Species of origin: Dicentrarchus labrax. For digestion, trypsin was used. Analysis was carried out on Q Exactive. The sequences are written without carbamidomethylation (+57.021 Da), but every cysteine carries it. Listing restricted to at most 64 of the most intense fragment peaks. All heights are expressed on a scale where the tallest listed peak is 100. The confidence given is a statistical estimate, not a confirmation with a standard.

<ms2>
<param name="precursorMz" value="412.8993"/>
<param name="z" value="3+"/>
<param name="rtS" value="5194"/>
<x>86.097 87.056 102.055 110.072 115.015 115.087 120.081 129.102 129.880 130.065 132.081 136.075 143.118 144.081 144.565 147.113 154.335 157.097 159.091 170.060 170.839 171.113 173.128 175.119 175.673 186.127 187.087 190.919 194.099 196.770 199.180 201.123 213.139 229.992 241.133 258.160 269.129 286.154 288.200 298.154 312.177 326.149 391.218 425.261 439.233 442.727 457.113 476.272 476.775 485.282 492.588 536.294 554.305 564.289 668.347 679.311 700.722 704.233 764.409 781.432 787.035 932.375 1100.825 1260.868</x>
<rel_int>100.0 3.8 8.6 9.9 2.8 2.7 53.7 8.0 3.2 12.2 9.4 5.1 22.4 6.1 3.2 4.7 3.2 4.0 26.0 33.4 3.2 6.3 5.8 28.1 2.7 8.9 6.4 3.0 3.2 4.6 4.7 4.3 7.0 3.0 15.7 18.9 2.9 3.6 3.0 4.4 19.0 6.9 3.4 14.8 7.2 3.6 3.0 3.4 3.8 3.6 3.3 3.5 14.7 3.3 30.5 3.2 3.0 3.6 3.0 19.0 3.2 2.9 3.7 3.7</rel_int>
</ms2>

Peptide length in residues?
Its length is 10 residues.

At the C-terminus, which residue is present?
Arginine, R.

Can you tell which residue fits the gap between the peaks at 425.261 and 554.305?
The peaks are 129.044 apart, matching glutamate (E) with residue mass 129.043.

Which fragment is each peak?
| m/z | ion |
|---|---|
| 86.097 | immonium L/I |
| 668.347 | y5 |
| 175.119 | y1 |
| 159.091 | immonium W |
| 143.118 | int. GL-28 |
| 312.177 | y2 |
| 781.432 | y6 |
| 258.160 | a2 |
| 425.261 | y3 |
| 554.305 | y4 |
| 110.072 | immonium H |
| 102.055 | immonium E |
| 129.102 | int. VG-28 |
| 171.113 | int. GL |
| 157.097 | int. VG |
| 87.056 | immonium N |
| 476.775 | y8^2 13C |
| 286.154 | b2 |
| 536.294 | y4-18 |
| 391.218 | y6^2 |
| 476.272 | y8^2 |
| 764.409 | y6-17 |

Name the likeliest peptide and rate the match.
WVGLLNELHR (high)

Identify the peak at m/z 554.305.
m/z 554.305 corresponds to y4, i.e. the last 4 residues (ELHR), charge 1+.